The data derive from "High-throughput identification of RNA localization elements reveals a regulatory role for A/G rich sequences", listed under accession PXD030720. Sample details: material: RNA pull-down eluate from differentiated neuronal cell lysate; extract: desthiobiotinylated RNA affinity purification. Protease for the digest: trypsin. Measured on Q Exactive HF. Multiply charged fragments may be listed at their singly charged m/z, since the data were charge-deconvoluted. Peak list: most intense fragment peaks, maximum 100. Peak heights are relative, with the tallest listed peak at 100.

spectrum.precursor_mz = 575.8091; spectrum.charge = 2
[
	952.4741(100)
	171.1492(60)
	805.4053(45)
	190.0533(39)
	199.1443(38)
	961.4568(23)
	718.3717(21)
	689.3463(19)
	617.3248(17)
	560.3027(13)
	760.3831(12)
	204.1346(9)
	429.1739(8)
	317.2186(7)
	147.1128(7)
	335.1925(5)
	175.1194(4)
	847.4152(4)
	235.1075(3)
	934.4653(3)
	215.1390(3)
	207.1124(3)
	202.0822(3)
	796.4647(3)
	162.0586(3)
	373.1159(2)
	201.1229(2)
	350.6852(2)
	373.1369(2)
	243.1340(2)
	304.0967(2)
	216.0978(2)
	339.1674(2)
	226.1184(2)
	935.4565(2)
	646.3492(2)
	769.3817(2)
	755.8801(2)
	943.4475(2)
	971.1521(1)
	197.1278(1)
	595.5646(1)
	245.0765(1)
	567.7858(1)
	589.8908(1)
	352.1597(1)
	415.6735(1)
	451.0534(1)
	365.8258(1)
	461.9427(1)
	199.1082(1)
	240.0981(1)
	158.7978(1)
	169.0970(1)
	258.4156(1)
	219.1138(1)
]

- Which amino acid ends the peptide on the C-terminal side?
  Lysine, K.

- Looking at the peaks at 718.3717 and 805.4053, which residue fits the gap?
  The spacing comes out at 87.0336. That corresponds to serine (S), residue mass 87.0320.

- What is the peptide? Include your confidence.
  VVFSTGPQSTK
Probability correct: 0.99
Next best: none

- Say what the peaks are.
  y1 = 147.1128; y3 = 335.1925; y5 = 560.3027; y6 = 617.3248; y7 = 718.3717; y8 = 805.4053; y9 = 952.4741; b2 = 199.1443; y7-H2O^2 = 350.6852; y9-H2O = 934.4653; a2 = 171.1492; internal FS-CO = 207.1124; internal QS = 216.0978; internal PQ = 226.1184; internal FS = 235.1075